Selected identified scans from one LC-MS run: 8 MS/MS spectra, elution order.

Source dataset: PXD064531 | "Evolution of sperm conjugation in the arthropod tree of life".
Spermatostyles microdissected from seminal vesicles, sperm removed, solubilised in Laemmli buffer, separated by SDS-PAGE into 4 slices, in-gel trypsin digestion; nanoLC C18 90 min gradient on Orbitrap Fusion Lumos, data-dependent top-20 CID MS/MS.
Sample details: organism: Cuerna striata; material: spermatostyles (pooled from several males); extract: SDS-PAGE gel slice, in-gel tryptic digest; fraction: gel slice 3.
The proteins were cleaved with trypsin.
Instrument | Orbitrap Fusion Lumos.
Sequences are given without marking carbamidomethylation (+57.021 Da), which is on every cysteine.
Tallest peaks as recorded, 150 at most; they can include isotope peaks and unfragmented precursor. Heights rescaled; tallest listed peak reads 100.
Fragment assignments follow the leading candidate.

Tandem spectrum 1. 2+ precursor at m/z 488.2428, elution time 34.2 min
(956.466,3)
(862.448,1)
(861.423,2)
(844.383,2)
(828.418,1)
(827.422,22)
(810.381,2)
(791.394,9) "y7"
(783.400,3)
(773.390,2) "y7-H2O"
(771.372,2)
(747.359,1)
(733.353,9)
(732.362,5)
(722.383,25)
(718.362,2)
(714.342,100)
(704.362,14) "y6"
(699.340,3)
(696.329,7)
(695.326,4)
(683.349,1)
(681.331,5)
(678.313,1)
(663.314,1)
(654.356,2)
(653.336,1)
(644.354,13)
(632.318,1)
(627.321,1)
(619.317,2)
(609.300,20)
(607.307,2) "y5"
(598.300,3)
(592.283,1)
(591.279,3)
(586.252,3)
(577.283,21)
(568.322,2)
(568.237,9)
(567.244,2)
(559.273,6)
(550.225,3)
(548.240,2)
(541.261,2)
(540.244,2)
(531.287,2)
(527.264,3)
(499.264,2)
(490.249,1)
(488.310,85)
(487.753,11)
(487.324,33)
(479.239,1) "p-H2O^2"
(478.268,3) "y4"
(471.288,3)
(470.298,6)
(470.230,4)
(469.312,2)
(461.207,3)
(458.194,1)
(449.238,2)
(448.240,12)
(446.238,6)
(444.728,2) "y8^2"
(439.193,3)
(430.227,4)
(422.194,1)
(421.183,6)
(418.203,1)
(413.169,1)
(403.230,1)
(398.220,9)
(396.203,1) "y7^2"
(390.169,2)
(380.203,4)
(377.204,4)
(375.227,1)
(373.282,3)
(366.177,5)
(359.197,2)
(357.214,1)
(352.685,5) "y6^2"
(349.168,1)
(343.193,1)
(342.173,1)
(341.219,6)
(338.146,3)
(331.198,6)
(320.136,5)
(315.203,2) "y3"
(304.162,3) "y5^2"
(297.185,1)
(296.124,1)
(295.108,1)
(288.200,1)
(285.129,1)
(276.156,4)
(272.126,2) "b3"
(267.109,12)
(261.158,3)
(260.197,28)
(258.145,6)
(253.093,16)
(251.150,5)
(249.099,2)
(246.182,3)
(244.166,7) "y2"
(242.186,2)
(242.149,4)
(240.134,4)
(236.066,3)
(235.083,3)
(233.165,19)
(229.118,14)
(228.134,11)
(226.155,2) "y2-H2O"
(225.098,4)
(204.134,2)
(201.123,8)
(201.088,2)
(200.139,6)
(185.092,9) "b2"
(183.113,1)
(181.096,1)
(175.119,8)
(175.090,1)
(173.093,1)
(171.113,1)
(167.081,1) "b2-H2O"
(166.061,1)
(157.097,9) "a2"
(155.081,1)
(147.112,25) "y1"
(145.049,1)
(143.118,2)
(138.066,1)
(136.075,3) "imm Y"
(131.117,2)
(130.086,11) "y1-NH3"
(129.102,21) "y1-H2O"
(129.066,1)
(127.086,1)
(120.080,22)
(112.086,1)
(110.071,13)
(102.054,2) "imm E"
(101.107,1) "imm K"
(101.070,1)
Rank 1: SPSPEYAPK 90%
Monoisotopic mass: 974.4709 Da
Error: +0.1 ppm
Backbone bonds with an ion: 8 of 8
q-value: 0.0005

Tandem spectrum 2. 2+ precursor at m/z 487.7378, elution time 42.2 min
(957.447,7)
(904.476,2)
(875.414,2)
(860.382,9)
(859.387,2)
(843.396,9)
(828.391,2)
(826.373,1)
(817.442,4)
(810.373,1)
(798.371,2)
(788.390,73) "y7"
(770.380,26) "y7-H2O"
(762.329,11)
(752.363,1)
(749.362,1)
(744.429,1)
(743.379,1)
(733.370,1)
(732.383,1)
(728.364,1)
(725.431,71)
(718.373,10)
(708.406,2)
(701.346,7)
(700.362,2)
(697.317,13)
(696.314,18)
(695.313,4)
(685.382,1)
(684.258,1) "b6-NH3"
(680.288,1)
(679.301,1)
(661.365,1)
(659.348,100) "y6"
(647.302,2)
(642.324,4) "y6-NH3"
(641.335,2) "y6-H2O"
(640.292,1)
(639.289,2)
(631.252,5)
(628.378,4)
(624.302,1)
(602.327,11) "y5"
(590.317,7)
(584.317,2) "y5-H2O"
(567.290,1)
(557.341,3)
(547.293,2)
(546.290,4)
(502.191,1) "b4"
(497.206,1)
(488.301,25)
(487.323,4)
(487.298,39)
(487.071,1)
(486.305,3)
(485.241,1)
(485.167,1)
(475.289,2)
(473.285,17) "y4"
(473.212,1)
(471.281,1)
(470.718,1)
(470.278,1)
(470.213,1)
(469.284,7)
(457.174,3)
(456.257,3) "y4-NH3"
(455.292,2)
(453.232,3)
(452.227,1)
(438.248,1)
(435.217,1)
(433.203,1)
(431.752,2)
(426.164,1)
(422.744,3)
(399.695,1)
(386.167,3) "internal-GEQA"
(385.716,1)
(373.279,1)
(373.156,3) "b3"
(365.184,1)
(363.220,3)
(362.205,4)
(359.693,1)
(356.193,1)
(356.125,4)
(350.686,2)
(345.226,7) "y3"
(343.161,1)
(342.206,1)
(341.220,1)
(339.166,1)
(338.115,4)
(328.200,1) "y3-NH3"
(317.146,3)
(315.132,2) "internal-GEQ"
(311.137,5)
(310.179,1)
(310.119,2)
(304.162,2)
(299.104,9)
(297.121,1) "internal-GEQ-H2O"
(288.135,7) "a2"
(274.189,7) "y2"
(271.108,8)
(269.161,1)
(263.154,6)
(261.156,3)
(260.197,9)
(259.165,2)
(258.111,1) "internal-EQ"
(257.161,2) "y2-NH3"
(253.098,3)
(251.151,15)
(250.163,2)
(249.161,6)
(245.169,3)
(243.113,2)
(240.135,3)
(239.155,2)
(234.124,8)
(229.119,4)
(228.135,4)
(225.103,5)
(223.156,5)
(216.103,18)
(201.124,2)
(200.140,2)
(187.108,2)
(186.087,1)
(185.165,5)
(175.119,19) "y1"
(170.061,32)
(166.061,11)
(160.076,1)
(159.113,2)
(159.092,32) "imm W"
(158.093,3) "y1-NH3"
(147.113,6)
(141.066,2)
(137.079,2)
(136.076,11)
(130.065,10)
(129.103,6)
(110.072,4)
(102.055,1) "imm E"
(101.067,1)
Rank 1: WEGEQAVR 99%
Monoisotopic mass: 973.4617 Da
Error: -0.7 ppm
Backbone bonds with an ion: 7 of 7
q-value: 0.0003
Looks chimeric with: ASVQDITGGK, 2+, precursor 488.26. Ions: y1 147.113, y3 261.156, y4 362.205, y5 475.289, y6 590.317, y7 718.373, y8 817.442, y9 904.476

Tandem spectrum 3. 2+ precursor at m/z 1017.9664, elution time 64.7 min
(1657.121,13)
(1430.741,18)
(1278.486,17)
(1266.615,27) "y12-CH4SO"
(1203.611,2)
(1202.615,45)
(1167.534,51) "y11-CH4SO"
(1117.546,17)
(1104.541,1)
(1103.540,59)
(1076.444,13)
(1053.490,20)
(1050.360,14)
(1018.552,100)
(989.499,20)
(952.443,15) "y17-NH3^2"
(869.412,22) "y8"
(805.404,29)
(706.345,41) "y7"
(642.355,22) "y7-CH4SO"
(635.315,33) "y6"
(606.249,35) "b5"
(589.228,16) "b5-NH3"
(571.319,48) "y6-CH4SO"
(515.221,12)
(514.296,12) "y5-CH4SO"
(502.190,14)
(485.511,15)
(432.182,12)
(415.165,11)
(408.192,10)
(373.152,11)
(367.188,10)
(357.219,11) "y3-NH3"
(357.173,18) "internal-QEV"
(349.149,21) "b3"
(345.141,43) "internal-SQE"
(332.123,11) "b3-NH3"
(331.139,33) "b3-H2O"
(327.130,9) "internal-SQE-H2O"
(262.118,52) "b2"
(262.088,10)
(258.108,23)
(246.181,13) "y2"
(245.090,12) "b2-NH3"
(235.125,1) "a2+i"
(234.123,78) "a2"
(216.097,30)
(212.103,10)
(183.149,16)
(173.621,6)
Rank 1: NFSQEVVNTM(ox)YAGGM(ox)QVK 90%
Monoisotopic mass: 2033.9187 Da
Error: -0.2 ppm
Backbone bonds with an ion: 7 of 17
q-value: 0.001

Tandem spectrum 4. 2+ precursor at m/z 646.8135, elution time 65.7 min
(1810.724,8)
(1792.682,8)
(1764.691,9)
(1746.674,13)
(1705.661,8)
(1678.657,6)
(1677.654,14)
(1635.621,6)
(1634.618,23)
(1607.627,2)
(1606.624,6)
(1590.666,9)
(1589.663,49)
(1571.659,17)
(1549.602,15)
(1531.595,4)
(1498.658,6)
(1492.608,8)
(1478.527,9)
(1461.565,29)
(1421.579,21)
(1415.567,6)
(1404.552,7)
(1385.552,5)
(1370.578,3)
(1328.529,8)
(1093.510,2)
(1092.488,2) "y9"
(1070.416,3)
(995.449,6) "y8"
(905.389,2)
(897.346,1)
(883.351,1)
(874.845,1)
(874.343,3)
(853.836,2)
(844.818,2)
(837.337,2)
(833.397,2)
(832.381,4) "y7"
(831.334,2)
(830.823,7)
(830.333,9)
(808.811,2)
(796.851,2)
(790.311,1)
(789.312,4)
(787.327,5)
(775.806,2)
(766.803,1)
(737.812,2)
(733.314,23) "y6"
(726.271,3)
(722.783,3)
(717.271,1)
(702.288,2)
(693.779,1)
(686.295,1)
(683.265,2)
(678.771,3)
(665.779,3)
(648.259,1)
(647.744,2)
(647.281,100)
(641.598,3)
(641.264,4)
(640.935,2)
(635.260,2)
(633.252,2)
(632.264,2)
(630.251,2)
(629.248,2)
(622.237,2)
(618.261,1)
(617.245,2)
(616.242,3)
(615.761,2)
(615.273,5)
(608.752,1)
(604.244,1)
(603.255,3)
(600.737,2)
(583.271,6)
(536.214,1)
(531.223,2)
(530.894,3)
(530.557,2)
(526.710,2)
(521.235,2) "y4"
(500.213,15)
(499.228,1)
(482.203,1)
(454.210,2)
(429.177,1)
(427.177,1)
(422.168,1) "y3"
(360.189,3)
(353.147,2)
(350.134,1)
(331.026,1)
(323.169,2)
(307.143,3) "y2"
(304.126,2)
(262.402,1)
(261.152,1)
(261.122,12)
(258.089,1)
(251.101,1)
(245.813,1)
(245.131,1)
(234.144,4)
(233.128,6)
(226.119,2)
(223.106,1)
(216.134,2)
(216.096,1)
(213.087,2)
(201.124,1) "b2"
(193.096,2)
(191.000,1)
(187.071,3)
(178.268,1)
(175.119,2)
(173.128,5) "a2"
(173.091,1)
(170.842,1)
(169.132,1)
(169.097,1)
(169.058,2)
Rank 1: TVPYVPDVDCK 90%
Monoisotopic mass: 1291.6118 Da
Error: +0.5 ppm
Backbone bonds with an ion: 7 of 10
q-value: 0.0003

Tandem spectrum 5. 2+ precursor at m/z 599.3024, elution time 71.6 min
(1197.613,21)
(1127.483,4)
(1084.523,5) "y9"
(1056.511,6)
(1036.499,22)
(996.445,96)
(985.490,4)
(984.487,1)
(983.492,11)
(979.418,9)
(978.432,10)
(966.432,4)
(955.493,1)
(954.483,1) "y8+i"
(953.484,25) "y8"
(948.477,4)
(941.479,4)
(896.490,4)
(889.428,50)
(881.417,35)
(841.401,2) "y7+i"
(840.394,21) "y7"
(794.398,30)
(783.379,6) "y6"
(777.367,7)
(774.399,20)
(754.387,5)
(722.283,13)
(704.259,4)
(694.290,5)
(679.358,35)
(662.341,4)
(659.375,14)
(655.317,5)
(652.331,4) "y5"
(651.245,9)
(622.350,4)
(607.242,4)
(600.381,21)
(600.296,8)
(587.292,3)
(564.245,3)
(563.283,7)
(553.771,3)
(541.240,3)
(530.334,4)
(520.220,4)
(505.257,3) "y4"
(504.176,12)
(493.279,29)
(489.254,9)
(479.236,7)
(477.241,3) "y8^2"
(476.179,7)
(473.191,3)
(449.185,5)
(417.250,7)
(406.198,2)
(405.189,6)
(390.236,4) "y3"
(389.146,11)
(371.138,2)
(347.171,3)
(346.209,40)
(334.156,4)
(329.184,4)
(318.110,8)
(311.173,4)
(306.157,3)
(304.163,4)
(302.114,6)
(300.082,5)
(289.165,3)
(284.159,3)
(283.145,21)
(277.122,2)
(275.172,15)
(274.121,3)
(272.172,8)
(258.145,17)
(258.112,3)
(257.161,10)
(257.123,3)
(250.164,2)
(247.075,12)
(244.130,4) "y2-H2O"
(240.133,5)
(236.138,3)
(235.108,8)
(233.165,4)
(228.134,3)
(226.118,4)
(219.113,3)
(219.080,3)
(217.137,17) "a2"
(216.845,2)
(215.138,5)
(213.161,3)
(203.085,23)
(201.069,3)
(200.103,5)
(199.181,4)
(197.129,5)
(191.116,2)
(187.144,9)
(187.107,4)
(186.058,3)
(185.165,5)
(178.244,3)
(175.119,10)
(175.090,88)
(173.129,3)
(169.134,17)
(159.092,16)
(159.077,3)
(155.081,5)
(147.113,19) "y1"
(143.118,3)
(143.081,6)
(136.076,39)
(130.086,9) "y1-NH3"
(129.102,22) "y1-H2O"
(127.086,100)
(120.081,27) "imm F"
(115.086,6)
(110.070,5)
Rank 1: LMIGMFDKDK 90%
Monoisotopic mass: 1196.5934 Da
Error: -2.6 ppm
Backbone bonds with an ion: 8 of 9
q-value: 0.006
Looks chimeric with: AMDSDWFAQK, 2+, precursor 599.76. Ions: b2 203.085, y2 275.172, b3 318.110, y3 346.209, y4 493.279, y5 679.358, y7 881.417, y8 996.445, y9 1127.483

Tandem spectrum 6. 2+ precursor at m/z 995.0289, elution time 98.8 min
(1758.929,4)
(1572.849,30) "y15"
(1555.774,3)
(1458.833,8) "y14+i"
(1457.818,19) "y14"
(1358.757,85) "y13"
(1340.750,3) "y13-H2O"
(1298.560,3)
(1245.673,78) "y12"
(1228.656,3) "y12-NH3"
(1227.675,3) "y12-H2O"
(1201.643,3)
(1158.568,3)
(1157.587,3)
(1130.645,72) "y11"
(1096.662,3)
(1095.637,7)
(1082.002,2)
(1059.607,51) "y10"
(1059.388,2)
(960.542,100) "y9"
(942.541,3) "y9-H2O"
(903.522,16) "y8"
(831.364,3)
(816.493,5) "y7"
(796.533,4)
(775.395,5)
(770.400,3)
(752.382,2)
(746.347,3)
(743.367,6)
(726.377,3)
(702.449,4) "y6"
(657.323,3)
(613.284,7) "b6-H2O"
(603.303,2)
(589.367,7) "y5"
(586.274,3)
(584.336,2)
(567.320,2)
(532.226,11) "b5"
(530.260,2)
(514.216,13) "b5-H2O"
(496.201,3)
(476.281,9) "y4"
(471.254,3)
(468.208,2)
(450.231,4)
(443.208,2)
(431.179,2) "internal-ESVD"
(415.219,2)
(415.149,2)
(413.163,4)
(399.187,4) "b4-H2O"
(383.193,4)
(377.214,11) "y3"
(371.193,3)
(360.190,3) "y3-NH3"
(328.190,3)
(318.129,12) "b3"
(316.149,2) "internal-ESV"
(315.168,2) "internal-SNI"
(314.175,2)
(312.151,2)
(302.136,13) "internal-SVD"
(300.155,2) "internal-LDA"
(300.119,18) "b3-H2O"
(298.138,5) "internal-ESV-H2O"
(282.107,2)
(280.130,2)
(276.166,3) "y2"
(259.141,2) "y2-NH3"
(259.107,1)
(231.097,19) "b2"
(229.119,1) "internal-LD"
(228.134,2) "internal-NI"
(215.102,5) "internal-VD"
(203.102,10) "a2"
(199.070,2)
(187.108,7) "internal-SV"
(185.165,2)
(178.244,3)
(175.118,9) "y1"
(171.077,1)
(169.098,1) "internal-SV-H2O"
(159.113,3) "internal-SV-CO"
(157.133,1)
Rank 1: TESVDVLDAVGSNIIVTTR 99%
Monoisotopic mass: 1988.0426 Da
Error: +0.3 ppm
Backbone bonds with an ion: 17 of 18
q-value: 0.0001

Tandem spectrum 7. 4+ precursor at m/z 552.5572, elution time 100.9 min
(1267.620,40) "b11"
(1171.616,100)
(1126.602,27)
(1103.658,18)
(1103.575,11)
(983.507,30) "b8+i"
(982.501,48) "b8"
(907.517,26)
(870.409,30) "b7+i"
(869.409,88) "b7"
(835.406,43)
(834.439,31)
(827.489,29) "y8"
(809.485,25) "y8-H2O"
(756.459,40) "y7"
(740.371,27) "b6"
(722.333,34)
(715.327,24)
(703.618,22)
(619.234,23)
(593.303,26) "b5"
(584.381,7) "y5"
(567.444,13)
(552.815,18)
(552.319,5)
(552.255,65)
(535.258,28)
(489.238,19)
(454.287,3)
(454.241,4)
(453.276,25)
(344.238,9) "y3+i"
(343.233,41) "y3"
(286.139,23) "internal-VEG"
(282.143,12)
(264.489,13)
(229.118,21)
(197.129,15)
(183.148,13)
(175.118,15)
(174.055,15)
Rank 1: VLHENFEIVEGIATAIQPVK 90%
Monoisotopic mass: 2206.1998 Da
Error: -0.0 ppm
Backbone bonds with an ion: 9 of 19
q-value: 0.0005

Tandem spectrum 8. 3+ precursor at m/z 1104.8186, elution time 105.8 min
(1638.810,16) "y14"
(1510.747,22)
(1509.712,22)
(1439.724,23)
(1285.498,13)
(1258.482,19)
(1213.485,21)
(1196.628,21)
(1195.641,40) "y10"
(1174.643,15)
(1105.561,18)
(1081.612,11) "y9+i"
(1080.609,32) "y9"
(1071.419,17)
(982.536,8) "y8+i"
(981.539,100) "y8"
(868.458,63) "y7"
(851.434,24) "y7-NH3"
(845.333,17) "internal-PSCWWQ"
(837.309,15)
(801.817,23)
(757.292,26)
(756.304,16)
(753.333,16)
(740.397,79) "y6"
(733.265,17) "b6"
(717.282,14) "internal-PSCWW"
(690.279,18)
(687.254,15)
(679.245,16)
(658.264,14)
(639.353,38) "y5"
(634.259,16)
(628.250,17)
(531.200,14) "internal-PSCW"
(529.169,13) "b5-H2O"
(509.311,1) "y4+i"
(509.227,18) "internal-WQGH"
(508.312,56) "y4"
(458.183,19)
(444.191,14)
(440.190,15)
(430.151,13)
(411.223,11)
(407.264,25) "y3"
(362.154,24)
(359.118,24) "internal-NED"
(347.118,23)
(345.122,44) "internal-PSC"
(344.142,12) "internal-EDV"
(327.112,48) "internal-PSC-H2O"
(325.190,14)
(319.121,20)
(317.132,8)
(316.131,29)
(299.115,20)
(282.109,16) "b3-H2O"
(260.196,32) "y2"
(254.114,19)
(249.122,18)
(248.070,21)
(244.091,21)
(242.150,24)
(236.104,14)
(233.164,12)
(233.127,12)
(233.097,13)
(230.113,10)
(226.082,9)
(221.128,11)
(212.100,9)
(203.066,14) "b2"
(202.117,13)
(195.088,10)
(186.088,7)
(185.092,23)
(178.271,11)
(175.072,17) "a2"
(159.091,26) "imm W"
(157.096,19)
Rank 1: DSPSCWWQGHSSCVEANEDVLQTMTFIK 90%
Monoisotopic mass: 3311.4322 Da
Error: +0.5 ppm
Backbone bonds with an ion: 12 of 27
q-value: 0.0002